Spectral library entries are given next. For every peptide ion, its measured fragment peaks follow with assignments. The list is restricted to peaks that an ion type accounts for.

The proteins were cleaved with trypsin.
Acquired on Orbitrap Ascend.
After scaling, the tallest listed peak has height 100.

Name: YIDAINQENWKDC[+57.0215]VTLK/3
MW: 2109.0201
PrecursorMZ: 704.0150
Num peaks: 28
129.102 8 y(1)-H2O
130.086 4 y(1)-NH3
136.076 51 immonium Y
147.113 7 y(1)
243.109 4 internal-NQ
249.160 74 a(2)
260.197 3 y(2)
277.154 13 b(2)
300.155 6 internal-IDA
361.244 7 y(3)
392.181 11 b(3)
463.218 7 b(4)
582.297 4 y(9) 2+
620.344 7 y(5)
710.844 5 y(11) 2+
735.371 9 y(6)
759.355 6 y(12)-NH3 2+
767.868 28 y(12) 2+
824.412 13 y(13) 2+
859.930 21 y(14) 2+
863.466 4 y(7)
908.936 10 y(15)-NH3 2+
917.444 100 y(15) 2+
973.985 10 y(16) 2+
1049.537 5 y(8)
1163.580 7 y(9)
1292.621 4 y(10)
1534.721 3 y(12)
Posterior probability: 0.99